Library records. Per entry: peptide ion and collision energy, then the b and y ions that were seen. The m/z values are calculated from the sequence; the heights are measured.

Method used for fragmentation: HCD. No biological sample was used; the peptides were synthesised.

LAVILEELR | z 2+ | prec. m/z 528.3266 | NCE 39
    175.119 / 240 y1
    185.128 / 849 b2
    284.197 / 290 b3
    288.203 / 420 y2
    397.281 / 30 b4
    417.246 / 190 y3
    546.288 / 350 y4
    659.372 / 999 y5
    772.456 / 769 y6
    871.525 / 450 y7
    942.562 / 220 y8

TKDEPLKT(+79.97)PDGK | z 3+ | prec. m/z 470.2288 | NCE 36
    147.113 / 330 y1
    204.134 / 999 y2
    208.611 / 90 y4 2+
    230.150 / 200 b2
    319.161 / 170 y3
    345.177 / 170 b3
    416.214 / 769 y4
    468.234 / 140 y8 2+
    474.219 / 160 b4
    571.272 / 70 b5
    597.228 / 40 y5
    684.356 / 90 b6
    725.323 / 100 y6
    812.451 / 90 b7
    838.407 / 40 y7
    935.460 / 80 y8

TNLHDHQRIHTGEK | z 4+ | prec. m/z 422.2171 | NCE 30
    147.113 / 360 y1
    216.098 / 340 b2
    217.616 / 40 y4 2+
    333.177 / 170 y3
    369.200 / 230 y9 3+
    407.543 / 50 y10 3+
    418.215 / 150 b10 3+
    420.738 / 140 y7 2+
    434.225 / 300 y4
    453.229 / 999 y11 3+
    470.904 / 40 b12 3+
    484.767 / 210 y8 2+
    490.924 / 430 y12 3+
    513.919 / 40 b13 3+
    528.938 / 290 y13 3+
    553.297 / 609 y9 2+
    581.268 / 40 b5
    610.810 / 679 y10 2+
    679.340 / 490 y11 2+
    968.527 / 50 y8

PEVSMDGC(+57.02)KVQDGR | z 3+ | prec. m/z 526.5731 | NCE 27
    175.119 / 10 y1
    227.103 / 460 b2
    232.140 / 330 y2
    287.651 / 10 y5 2+
    326.171 / 130 b3
    347.167 / 40 y3
    351.698 / 40 y6 2+
    413.203 / 30 b4
    431.714 / 20 y7 2+
    460.224 / 270 y8 2+
    475.226 / 150 y4
    517.738 / 100 y9 2+
    544.244 / 20 b5
    552.247 / 30 b10 2+
    574.294 / 180 y5
    583.258 / 130 y10 2+
    626.774 / 569 y11 2+
    659.271 / 90 b6
    673.789 / 130 b12 2+
    676.308 / 999 y12 2+
    702.389 / 60 y6
    740.830 / 490 y13 2+
    862.420 / 10 y7
    876.323 / 30 b8
    919.441 / 40 y8
    1004.418 / 20 b9
    1034.468 / 30 y9

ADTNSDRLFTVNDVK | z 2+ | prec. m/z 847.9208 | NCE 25
    147.113 / 270 y1
    246.181 / 939 y2
    288.119 / 20 b3
    361.208 / 100 y3
    475.251 / 190 y4
    546.314 / 70 y9 2+
    561.265 / 20 b10 2+
    574.320 / 20 y5
    604.221 / 70 b6
    610.799 / 20 b11 2+
    675.367 / 130 y6
    725.334 / 250 b13 2+
    754.889 / 999 y13 2+
    760.322 / 50 b7
    774.868 / 30 b14 2+
    822.436 / 30 y7
    873.406 / 70 b8
    1020.474 / 180 b9
    1091.621 / 80 y9
    1121.522 / 80 b10
    1220.591 / 180 b11
    1334.634 / 50 b12
    1449.661 / 410 b13
    1548.729 / 90 b14

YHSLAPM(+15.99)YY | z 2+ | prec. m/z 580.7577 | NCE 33
    182.081 / 320 y1
    286.645 / 10 b5 2+
    301.130 / 410 b2
    335.171 / 460 b6 2+
    345.145 / 360 y2
    388.162 / 160 b3
    408.689 / 100 b7 2+
    492.180 / 40 y3
    501.246 / 110 b4
    572.283 / 999 b5
    589.233 / 150 y4
    669.336 / 70 b6
    816.371 / 400 b7
    979.434 / 50 b8

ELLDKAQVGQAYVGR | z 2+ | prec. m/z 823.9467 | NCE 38
    175.119 / 130 y1
    232.140 / 160 y2
    243.134 / 480 b2
    331.209 / 100 y3
    471.245 / 40 b4
    494.272 / 120 y4
    565.309 / 140 y5
    588.828 / 90 y11 2+
    599.340 / 20 b5
    646.341 / 20 y12 2+
    670.377 / 110 b6
    693.368 / 90 y6
    702.883 / 20 y13 2+
    750.389 / 779 y7
    798.436 / 30 b7
    849.458 / 549 y8
    977.516 / 629 y9
    1048.553 / 999 y10
    1176.648 / 260 y11
    1291.675 / 270 y12
    1404.759 / 90 y13

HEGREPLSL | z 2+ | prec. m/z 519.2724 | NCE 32
    110.071 / 999 imm. H
    132.102 / 140 y1
    219.134 / 270 y2
    267.109 / 350 b2
    305.141 / 100 b5 2+
    353.667 / 230 b6 2+
    410.209 / 480 b7 2+
    429.271 / 70 y4
    453.725 / 330 b8 2+
    480.231 / 30 b4
    609.274 / 100 b5
    706.327 / 30 b6
    771.436 / 729 y7
    819.411 / 170 b7
    900.479 / 929 y8
    906.443 / 40 b8